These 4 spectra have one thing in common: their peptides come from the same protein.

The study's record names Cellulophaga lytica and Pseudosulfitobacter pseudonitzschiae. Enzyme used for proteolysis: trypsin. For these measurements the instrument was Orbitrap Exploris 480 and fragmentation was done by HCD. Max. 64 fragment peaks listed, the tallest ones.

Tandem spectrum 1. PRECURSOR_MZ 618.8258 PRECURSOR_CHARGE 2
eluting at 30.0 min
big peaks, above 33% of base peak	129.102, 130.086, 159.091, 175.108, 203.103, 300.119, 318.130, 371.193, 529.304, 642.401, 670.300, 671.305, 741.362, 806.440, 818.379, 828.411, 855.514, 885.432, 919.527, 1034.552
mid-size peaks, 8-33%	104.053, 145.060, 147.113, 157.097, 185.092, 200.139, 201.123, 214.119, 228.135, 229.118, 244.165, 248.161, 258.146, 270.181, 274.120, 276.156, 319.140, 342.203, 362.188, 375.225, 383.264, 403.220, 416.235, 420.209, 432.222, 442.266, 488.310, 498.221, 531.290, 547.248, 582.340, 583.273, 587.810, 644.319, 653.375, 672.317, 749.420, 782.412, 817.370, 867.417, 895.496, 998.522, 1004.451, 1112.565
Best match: TTDIGNFIVEK
Certainty: 99%
Fragment annotation: [(129.102, "y_1-18"), (130.086, "y_1-17"), (147.113, "y_1"), (175.108, "a_2"), (185.092, "b_2-18"), (203.103, "b_2"), (258.146, "y_2-18"), (276.156, "y_2"), (300.119, "b_3-18"), (318.130, "b_3"), (319.140, "GNF internal"), (342.203, "IVE internal"), (375.225, "y_3"), (432.222, "IGNF internal"), (488.310, "y_4"), (749.420, "y_6"), (806.440, "y_7"), (919.527, "y_8"), (1034.552, "y_9")]
Further peaks fit a co-eluting peptide: MKGVLLVNLGSPDSPTPK, charge 3, m/z 618.35; its peaks: y_2 244.165, b_4 416.235, y_4 442.266, b_6 642.401, y_8 828.411, b_8 855.514, y_9 885.432, y_10 998.522, y_11 1112.565

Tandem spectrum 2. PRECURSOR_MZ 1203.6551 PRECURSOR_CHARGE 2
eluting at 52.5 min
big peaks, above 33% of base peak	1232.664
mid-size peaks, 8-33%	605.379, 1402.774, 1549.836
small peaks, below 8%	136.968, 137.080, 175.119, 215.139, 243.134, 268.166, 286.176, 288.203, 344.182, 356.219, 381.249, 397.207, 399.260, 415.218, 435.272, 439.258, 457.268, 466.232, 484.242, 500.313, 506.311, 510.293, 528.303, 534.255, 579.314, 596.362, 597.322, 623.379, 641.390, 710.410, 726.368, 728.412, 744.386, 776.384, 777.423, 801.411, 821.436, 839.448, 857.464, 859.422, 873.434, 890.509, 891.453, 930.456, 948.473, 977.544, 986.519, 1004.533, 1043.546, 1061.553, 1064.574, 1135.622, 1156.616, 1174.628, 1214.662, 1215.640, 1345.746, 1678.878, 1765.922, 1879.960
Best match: LATIELSEFGIPASSIGDVAFLR
Certainty: 99%
Fragment annotation: [(175.119, "y_1"), (215.139, "TI internal"), (243.134, "IE internal"), (268.166, "b_3-18"), (286.176, "b_3"), (288.203, "y_2"), (344.182, "TIE internal"), (356.219, "IEL internal"), (381.249, "b_4-18"), (399.260, "b_4"), (415.218, "ATIE internal"), (435.272, "y_3"), (457.268, "TIEL internal"), (506.311, "y_4"), (510.293, "b_5-18"), (528.303, "b_5"), (605.379, "y_5"), (623.379, "b_6-18"), (641.390, "b_6"), (710.410, "b_7-18"), (728.412, "b_7"), (777.423, "y_7"), (839.448, "b_8-18"), (857.464, "b_8"), (890.509, "y_8"), (977.544, "y_9"), (986.519, "b_9-18"), (1004.533, "b_9"), (1043.546, "b_10-18"), (1061.553, "b_10"), (1064.574, "y_10"), (1135.622, "y_11"), (1156.616, "b_11-18"), (1174.628, "b_11"), (1214.662, "y_12-18"), (1215.640, "y_12-17"), (1232.664, "y_12"), (1345.746, "y_13"), (1402.774, "y_14"), (1549.836, "y_15"), (1678.878, "y_16"), (1765.922, "y_17")]

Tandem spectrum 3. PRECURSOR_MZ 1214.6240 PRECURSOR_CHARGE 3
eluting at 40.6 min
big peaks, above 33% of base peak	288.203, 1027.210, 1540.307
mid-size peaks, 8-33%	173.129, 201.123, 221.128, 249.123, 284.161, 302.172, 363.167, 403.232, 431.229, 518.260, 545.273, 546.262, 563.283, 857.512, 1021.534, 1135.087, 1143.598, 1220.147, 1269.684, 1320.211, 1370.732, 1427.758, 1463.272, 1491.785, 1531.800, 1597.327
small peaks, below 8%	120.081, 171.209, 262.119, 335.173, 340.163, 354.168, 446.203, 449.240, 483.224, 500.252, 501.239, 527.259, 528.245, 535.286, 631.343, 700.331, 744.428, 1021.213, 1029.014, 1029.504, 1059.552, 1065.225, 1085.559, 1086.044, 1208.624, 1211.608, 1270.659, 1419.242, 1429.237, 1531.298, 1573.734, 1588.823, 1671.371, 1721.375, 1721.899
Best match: TVTFNPGANTTVGIVIRNNVNSNDGNDLIIDDLR
Certainty: 99%
Fragment annotation: [(120.081, "immonium F"), (173.129, "a_2"), (201.123, "b_2"), (221.128, "TF-28 internal"), (249.123, "TF internal"), (262.119, "FN internal"), (284.161, "b_3-18"), (288.203, "y_2"), (302.172, "b_3"), (340.163, "NPGA internal"), (363.167, "TFN internal"), (403.232, "y_3"), (431.229, "b_4-18"), (449.240, "b_4"), (500.252, "y_4-18"), (501.239, "y_4-17"), (518.260, "y_4"), (535.286, "y_9-17^2"), (545.273, "b_5-18"), (546.262, "b_5-17"), (563.283, "b_5"), (631.343, "y_5"), (700.331, "b_7-17"), (744.428, "y_6"), (857.512, "y_7"), (1029.014, "y_18^2"), (1085.559, "y_19^2"), (1135.087, "y_20^2"), (1143.598, "y_10"), (1208.624, "parent-18^3"), (1211.608, "y_22-17^2"), (1220.147, "y_22^2"), (1269.684, "y_23^2"), (1320.211, "y_24^2"), (1370.732, "y_25^2"), (1419.242, "y_26-17^2"), (1427.758, "y_26^2"), (1463.272, "y_27^2"), (1491.785, "y_28^2"), (1531.298, "y_29-18^2"), (1531.800, "y_29-17^2"), (1540.307, "y_29^2"), (1573.734, "y_14"), (1588.823, "y_30-17^2"), (1597.327, "y_30^2"), (1721.375, "y_32^2")]

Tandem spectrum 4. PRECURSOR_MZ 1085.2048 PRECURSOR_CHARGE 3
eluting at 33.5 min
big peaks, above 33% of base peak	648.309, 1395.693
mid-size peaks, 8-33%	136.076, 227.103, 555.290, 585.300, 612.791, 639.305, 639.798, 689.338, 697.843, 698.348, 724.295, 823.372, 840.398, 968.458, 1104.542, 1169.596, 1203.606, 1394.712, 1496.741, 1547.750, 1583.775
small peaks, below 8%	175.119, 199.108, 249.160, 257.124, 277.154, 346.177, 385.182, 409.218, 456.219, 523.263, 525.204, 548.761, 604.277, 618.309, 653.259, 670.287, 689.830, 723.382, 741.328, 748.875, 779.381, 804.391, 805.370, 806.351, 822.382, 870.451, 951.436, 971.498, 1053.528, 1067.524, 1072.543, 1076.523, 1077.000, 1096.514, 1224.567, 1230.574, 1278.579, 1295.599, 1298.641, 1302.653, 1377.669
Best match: QGQNNQAVQQQAVYLSTPEPTTFTVNAYR
Certainty: 99%
Fragment annotation: [(136.076, "immonium Y"), (175.119, "y_1"), (199.108, "TP internal"), (227.103, "PE internal"), (249.160, "YL-28 internal"), (257.124, "QQ internal"), (277.154, "YL internal"), (385.182, "QQQ internal"), (409.218, "y_3"), (456.219, "QQQA internal"), (523.263, "y_4"), (525.204, "b_5-17"), (585.300, "y_10^2"), (653.259, "b_6-17"), (670.287, "b_6"), (689.338, "y_12-18^2"), (689.830, "y_12-17^2"), (698.348, "y_12^2"), (723.382, "y_6"), (724.295, "b_7-17"), (741.328, "b_7"), (748.875, "y_13^2"), (822.382, "b_8-18"), (823.372, "b_8-17"), (840.398, "b_8"), (870.451, "y_7"), (951.436, "b_9-17"), (968.458, "b_9"), (971.498, "y_8"), (1072.543, "y_9"), (1096.514, "b_10"), (1169.596, "y_10"), (1224.567, "b_11"), (1278.579, "b_12-17"), (1295.599, "b_12"), (1298.641, "y_11"), (1395.693, "y_12"), (1496.741, "y_13"), (1583.775, "y_14")]

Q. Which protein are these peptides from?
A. Conserved repeat domain protein (Celly_3091, F0RDG6, Cellulophaga lytica).